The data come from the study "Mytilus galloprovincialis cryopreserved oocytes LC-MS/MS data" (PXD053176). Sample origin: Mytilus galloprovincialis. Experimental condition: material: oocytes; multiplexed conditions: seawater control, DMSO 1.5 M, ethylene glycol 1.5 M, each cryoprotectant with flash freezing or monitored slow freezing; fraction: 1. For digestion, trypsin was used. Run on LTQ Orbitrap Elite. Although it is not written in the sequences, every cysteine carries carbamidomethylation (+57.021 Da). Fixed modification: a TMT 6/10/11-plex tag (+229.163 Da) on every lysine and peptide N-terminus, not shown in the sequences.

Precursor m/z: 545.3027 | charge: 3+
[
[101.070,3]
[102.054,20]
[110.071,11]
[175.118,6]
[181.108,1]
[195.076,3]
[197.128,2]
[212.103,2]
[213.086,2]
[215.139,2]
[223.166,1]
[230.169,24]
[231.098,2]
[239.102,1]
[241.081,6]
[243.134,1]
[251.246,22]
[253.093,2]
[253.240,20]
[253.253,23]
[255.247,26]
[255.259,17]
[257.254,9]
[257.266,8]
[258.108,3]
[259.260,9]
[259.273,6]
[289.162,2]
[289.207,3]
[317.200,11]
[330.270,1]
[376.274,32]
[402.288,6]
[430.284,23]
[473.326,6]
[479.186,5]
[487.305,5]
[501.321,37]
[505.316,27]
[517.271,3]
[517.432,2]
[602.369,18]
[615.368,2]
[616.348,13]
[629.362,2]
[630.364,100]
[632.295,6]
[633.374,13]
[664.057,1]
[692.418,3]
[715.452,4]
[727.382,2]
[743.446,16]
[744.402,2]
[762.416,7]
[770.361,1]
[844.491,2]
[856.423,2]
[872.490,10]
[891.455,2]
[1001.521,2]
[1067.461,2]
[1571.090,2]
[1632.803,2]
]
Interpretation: SLAEIEEQEK
Chance of being right: 99%
Mods: only the fixed ones | Elemental formula: C65[13C]8H122N14[15N]2O25 | Calculated mass: 1632.8976 Da | Precursor mass error: -6.9 ppm | Bond coverage: 9 of 9 | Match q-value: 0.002 | Protein: ZP domain-containing protein (MGAL_10B089244, A0A8B6GJD2) | Residues: 316-325 | Protein's organism: Mytilus galloprovincialis | Measured neutral mass: 1632.886 Da | Peptide ends: one end was not made by the enzyme | Residues whose order the peaks leave open: none
Assigned peaks:
376.274  y1
505.316  y2
633.374  y3
762.416  y4
891.455  y5
317.200  b1
430.284  b2
501.321  b3
630.364  b4
743.446  b5
872.490  b6
1001.521  b7
487.305  y2-18
615.368  y3-18
616.348  y3-17
744.402  y4-18
289.207  a1
402.288  a2
473.326  a3
602.369  a4
715.452  a5
844.491  a6
215.139  int(EI-28)
243.134  int(EI)
258.108  int(EQ)
101.070  Imm-Q
102.054  Imm-E
230.169  whole tag